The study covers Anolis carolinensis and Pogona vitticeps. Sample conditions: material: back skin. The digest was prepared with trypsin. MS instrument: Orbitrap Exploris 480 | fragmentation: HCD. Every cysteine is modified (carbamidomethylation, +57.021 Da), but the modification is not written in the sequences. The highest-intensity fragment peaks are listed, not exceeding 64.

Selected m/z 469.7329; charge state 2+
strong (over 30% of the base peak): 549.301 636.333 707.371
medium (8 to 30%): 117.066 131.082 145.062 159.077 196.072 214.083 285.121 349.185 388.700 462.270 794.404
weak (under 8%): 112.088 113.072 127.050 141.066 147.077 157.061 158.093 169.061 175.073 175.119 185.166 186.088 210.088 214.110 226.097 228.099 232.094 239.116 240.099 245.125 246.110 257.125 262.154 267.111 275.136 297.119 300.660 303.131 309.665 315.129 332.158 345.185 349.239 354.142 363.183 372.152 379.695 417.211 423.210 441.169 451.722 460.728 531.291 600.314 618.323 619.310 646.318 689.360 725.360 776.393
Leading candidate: GSSASSISSR
Assignment confidence: high, 99%
Calculated monoisotopic mass: 937.4465 Da
Mass error: +5.1 ppm
Bond coverage: 8 of 9
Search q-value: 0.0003
Protein's organism: Pogona vitticeps
Residues whose order the peaks leave open: G1-S2
Marked peaks:
  175.119 y1
  262.154 y2
  349.185 y3
  462.270 y4
  549.301 y5
  636.333 y6
  707.371 y7
  794.404 y8
  145.062 b2
  232.094 b3
  303.131 b4
  158.093 y1-NH3
  245.125 y2-NH3
  332.158 y3-NH3
  531.291 y5-H2O
  618.323 y6-H2O
  619.310 y6-NH3
  309.665 y6-H2O++
  689.360 y7-H2O
  345.185 y7-H2O++
  776.393 y8-H2O
  388.700 y8-H2O++
  127.050 b2-H2O
  214.083 b3-H2O
  285.121 b4-H2O
  372.152 b5-H2O
  117.066 a2
  275.136 a4
  460.728 precursor-H2O++
  131.082 int(SA-CO)
  141.066 int(SA-H2O)
  147.077 int(SS-CO)
  157.061 int(SS-H2O)
  159.077 int(SA)
  175.073 int(SS)
  228.099 int(SSA-H2O)
  246.110 int(SSA)
  112.088 R-NH3 immonium